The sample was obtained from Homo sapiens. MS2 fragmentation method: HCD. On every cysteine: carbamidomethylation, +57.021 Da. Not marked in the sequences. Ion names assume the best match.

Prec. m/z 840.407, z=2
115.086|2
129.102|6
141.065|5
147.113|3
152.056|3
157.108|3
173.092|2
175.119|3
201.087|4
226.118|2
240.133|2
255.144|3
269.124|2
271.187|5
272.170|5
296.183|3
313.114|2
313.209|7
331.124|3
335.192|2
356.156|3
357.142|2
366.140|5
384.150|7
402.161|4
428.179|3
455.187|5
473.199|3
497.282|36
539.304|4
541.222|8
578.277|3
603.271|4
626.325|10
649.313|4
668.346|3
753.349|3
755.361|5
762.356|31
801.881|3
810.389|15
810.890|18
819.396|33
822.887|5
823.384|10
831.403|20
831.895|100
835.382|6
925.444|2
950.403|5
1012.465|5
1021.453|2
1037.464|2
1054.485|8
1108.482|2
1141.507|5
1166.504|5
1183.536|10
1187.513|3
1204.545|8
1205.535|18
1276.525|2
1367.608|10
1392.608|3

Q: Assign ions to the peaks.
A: 157.108 y1-H2O; 175.119 y1; 226.118 internal PQ; 255.144 y2-NH3; 272.170 y2; 296.183 b2-NH3; 313.209 b2; 497.282 y4; 539.304 b4; 626.325 y5; 668.346 b5; 753.349 b12(2+); 755.361 y6; 762.356 y12(2+); 831.403 precursor-H2O(2+); 831.895 precursor-NH3(2+); 925.444 b7; 1012.465 y8; 1037.464 b8-NH3; 1054.485 b8; 1141.507 y9; 1166.504 b9-NH3; 1183.536 b9; 1367.608 y11

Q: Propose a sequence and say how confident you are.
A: RRPEEQEEEPQPR - high
Probable second peptide in the scan: AGGTDAPSANGEAGGESTK/2 at m/z 838.87, with 147.113 y1; 335.192 y3; 402.161 b5; 473.199 b6; 578.277 y6; 649.313 y7; 835.382 y9; 1204.545 y13